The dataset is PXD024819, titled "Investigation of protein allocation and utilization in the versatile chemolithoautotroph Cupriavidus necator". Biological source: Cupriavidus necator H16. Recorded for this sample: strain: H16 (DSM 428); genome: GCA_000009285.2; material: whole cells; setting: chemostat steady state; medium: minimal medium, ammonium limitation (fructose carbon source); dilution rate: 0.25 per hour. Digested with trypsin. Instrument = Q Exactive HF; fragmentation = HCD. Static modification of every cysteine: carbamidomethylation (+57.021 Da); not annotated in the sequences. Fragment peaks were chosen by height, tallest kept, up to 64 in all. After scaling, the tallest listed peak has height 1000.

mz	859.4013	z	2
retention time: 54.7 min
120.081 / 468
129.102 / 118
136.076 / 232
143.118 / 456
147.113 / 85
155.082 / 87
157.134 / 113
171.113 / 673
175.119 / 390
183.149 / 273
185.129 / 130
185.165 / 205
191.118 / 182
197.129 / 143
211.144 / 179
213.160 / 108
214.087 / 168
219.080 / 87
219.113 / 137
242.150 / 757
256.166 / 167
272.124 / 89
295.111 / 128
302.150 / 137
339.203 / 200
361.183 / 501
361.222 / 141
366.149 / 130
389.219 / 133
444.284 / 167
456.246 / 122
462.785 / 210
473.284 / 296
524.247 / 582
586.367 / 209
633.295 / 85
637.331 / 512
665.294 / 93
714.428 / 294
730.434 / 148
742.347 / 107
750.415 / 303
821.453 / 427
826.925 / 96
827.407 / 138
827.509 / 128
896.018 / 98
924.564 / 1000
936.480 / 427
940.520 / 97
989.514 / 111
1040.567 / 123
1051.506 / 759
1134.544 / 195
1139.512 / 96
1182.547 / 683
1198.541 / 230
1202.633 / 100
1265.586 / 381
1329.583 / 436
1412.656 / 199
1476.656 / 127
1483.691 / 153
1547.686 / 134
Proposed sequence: AVAFMM[Oxidation]DDALLYGER
P(correct): 55%
Other contenders: AVAFM[Oxidation]MDDALLYGER, 45%
The site of the modification is ambiguous.
Protein: ABC-type transporter, periplasmic component: PAAT family (H16_A0472, Q0KEE9); Position in protein: 196-210; Precursor neutral mass: 1716.788 Da
Peak assignments under the best match: 175.119 [y1], 361.183 [y3], 524.247 [y4], 637.331 [y5], 750.415 [y6], 821.453 [y7], 936.480 [y8], 1051.506 [y9], 1198.541 [y10], 1329.583 [y11], 665.294 [y11^2+], 1476.656 [y12], 1547.686 [y13], 171.113 [b2], 242.150 [b3], 389.219 [b4], 1134.544 [y10-CH4SO], 1265.586 [y11-CH4SO], 633.295 [y11-CH4SO^2+], 1412.656 [y12-CH4SO], 1483.691 [y13-CH4SO], 143.118 [a2], 361.222 [a4], 827.407 [prec-CH4SO^2+], 157.134 [int AL-CO], 185.129 [int AL], 191.118 [int AF-CO], 219.113 [int AF], 120.081 [imm F], 136.076 [imm Y]